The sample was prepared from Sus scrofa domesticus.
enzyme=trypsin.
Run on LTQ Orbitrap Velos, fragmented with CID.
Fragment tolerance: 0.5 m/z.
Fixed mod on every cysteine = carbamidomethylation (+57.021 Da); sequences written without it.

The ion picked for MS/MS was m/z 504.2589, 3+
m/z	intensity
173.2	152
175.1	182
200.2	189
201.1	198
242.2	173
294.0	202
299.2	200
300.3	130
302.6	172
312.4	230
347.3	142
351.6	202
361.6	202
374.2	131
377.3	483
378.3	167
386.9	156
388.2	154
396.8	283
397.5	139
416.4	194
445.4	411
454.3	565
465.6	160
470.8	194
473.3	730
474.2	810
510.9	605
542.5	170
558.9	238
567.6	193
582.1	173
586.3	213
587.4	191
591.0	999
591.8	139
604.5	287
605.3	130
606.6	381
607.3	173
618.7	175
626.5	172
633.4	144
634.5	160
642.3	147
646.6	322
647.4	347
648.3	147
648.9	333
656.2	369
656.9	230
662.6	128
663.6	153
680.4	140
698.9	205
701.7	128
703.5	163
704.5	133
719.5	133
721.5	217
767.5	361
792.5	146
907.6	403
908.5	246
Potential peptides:
#1 NIHQLDADLNTTR (99%)
Formula: C62H103N21O23; Theoretical neutral mass: 1509.7536 Da; Precursor mass error: +0.9 ppm; Intensity explained: 30%; Bond coverage: 7 of 12; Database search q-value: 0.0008; Neutral mass: 1509.755 Da; Residues the ladder does not order: N1-L5, T12-R13
Peak annotations: b9(2+) at 510.9, b8(2+) at 454.3, y3 at 377.3, b8 at 907.6, b5 at 606.6, y5 at 604.5, b7(2+) at 396.8, b8 M+1 at 908.5, b6 at 721.5, b6(2+) at 361.6, b11(2+) at 618.7, y3 M+1 at 378.3, b6-H2O at 703.5, b7 at 792.5, b3-H2O at 347.3, y6 at 719.5, y5 M+1 at 605.3